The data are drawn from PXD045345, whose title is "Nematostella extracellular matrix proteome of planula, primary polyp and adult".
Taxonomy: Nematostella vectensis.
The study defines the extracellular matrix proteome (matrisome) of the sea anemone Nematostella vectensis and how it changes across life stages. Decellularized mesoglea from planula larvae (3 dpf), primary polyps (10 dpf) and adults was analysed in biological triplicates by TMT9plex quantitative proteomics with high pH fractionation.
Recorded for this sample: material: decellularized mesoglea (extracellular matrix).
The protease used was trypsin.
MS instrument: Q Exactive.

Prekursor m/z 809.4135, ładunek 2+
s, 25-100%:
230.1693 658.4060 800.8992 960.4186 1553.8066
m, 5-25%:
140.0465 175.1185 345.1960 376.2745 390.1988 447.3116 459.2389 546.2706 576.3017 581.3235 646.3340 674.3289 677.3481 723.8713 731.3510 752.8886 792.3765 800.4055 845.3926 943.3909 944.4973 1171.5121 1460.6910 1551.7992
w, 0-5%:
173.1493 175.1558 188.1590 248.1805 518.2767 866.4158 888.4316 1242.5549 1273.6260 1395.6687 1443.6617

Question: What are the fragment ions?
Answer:
ion	m/z
y1+ +K(tmt)	376.2745
y2+ +A	447.3116
y4+ +PN	658.4060
y7+ +GND	944.4973
y10+ +NSQ	1273.6260
b1+ +(tmt)-D	345.1960
b2+ +N	459.2389
b3+ +S	546.2706
b4+ +Q	674.3289
b5+ +G	731.3510
b6+ +N	845.3926
b7+ +D	960.4186
b9+ +PN	1171.5121
b10+ +A	1242.5549
b7-NH3+	943.3909
a3+	518.2767
a4+	646.3340
p-H2O++	800.4055
p-NH3++	800.8992
intact tag	230.1693

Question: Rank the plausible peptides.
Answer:
- (tmt)-DNSQGNDPNAK(tmt): 99%